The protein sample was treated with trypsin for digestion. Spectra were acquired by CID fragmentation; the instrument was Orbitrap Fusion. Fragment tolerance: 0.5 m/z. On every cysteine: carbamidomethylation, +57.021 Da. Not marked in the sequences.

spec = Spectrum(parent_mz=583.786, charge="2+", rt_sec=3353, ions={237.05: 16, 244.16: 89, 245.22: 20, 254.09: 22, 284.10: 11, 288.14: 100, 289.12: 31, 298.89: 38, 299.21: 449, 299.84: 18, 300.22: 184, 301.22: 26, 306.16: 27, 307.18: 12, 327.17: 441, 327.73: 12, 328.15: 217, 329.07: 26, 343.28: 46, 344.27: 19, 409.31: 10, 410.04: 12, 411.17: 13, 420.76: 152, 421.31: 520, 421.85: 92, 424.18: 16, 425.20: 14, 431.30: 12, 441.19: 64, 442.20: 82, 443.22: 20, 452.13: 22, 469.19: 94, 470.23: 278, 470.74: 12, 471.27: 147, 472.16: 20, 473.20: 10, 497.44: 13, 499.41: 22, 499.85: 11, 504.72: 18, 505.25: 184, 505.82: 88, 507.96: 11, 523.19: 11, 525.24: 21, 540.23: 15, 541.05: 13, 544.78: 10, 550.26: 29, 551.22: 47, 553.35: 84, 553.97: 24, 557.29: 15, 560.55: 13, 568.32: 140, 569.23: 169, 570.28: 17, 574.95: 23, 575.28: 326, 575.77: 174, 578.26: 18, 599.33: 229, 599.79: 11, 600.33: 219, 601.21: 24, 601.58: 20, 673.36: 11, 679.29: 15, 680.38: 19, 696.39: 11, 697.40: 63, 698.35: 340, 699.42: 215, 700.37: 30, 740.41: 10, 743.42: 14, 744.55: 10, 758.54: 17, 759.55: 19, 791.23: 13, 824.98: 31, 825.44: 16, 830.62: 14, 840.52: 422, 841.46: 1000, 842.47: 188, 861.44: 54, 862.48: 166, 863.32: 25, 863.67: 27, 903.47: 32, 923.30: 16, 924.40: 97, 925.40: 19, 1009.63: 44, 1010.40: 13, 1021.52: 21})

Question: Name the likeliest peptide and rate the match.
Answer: GTFYVEPEPK
Posterior probability: 0.99
Alternative assignments: none found

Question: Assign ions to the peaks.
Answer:
y6+	698.35
y4+	470.23
y5+	599.33
y8++	505.25
parent-NH3++	575.77
b5+	568.32
b3-H2O+	288.14
b4+	469.19
y2+	244.16
a4+	441.19
b6+	697.40
y7+	861.44
b5-H2O+	550.26
b3+	306.16
parent-H2O++	574.95

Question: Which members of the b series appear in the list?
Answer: b3, b4, b5 and b6.

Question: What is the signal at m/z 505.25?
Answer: The peak at m/z 505.25 belongs to y8++, i.e. the last 8 residues (FYVEPEPK), charge 2+.